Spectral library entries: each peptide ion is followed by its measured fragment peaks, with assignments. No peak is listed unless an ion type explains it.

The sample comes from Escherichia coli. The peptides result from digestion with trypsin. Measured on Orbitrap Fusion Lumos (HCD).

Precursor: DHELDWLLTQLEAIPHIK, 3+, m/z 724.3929
201.124 300 LD-CO internal
215.139 126 LT internal
229.119 338 LD internal
230.114 165 TQ internal
253.094 198 b2
358.162 185 ELD internal
371.194 132 QLE internal
455.210 147 b7++
494.310 999 y4
511.753 176 b8++
524.813 138 y9++
553.271 232 b9-H2O++
562.276 226 b9++
607.395 155 y5
617.300 144 b10-H2O++
673.847 463 b11-H2O++
678.431 348 y6
682.849 148 b11++
718.384 371 prec-H2O+++
747.371 136 b12++
782.889 264 b13++
796.328 336 b6
807.475 740 y7
909.412 775 b7
920.560 513 y8
1022.497 478 b8
1048.618 164 y9
1123.545 128 b9
1149.665 184 y10
1346.689 304 b11-H2O
Certainty: very strong, 99%